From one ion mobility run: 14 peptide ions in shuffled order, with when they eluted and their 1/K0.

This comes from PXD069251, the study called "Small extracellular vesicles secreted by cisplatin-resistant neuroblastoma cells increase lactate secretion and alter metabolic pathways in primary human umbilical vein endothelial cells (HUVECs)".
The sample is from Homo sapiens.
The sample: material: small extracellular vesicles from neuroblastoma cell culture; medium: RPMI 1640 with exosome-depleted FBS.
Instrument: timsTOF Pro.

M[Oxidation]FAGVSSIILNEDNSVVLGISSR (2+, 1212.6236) RT 52.7 min; 1/K0 = 1.282
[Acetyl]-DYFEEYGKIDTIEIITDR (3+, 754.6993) RT 49.9 min; 1/K0 = 0.979
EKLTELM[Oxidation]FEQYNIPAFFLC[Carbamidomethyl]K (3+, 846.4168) RT 52.8 min; 1/K0 = 0.952
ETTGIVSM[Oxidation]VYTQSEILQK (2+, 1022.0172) RT 37.9 min; 1/K0 = 1.178
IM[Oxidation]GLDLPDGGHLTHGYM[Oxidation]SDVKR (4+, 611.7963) RT 26.0 min; 1/K0 = 0.922
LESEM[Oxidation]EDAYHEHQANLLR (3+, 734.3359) RT 19.8 min; 1/K0 = 0.937
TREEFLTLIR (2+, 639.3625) RT 32.6 min; 1/K0 = 0.949
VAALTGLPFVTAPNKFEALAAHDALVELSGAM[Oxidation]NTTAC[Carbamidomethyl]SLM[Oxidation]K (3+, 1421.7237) RT 56.3 min; 1/K0 = 1.375
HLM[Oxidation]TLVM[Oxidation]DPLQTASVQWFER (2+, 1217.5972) RT 46.3 min; 1/K0 = 1.276
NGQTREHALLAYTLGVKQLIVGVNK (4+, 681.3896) RT 40.1 min; 1/K0 = 0.970
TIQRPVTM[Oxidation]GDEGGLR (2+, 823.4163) RT 14.7 min; 1/K0 = 1.058
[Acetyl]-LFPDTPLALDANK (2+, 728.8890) RT 52.0 min; 1/K0 = 1.003
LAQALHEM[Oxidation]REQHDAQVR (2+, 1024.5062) RT 9.7 min; 1/K0 = 1.187
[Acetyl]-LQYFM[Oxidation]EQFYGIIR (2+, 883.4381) RT 56.2 min; 1/K0 = 1.102